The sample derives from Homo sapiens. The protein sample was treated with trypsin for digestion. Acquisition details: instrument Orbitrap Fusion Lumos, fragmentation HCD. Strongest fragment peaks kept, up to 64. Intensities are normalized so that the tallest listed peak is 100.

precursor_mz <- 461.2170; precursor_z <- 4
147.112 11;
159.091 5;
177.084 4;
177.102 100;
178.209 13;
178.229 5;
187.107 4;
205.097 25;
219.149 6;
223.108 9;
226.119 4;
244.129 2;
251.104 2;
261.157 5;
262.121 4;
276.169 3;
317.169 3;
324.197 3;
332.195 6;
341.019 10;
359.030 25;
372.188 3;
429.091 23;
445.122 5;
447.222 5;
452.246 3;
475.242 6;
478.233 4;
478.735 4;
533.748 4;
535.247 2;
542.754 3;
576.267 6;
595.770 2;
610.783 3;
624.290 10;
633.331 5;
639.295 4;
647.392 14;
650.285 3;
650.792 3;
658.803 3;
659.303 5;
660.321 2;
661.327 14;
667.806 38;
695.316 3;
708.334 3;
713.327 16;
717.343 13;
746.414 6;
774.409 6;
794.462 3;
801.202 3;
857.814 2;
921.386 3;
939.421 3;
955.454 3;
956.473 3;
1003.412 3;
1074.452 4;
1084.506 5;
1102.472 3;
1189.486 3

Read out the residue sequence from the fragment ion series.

The precursor at m/z 461.2170, charge 4+, has a neutral mass of 1840.839 Da.

y ladder from the C-terminus, baseline water + proton = 19.018:
y1 147.112: +128.094 = K
y2 261.157: +114.045 = N
y3 332.195: +71.038 = A
y4 447.222: +115.027 = D
y5 576.267: +129.045 = E
y6 713.327: +137.060 = H
y ion 955.454: +242.127 = possibly E + L/I, or K + N (order not shown)
y ion 1084.506: +129.052 = E
Subtracting the last y ion from MH+: 757.34 = a gap that this step does not resolve

b series, N-terminal residue first, counted from a proton (1.007):
b2 205.097: +204.090 = possibly F + G (order not shown)
b3 262.121: +57.024 = G

Across the two ladders, b 262.121 to the complement of y 1084.506: 496.23 = a gap that this step does not resolve

These singly charged ions give only part of the sequence: [gap 204.090]G[gap 496.23]E[gap 242.127]HEDANK.

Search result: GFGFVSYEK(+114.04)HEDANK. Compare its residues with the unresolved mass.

204.090: GF, 204.090 by calculation
496.23: FVSY, 496.232 by calculation
242.127: K(+114.04), 242.138 by calculation
The peptide's calculated mass is 1840.838 Da.

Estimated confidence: 99%
Peak assignments:
147.112  y1
177.102  a2
187.107  int VS
205.097  b2
223.108  int SY-CO
244.129  y2-NH3
251.104  int SY
261.157  y2
262.121  b3
332.195  y3
372.188  int EK(+114.04)
447.222  y4
478.233  y7^2
478.735  y7^2 iso1
533.748  y8-H2O^2
542.754  y8^2
576.267  y5
624.290  y9^2
658.803  y10-H2O^2
659.303  y10-NH3^2
667.806  y10^2
695.316  y6-H2O
708.334  y11-H2O^2
713.327  y6
717.343  y11^2
955.454  y7
1084.506  y8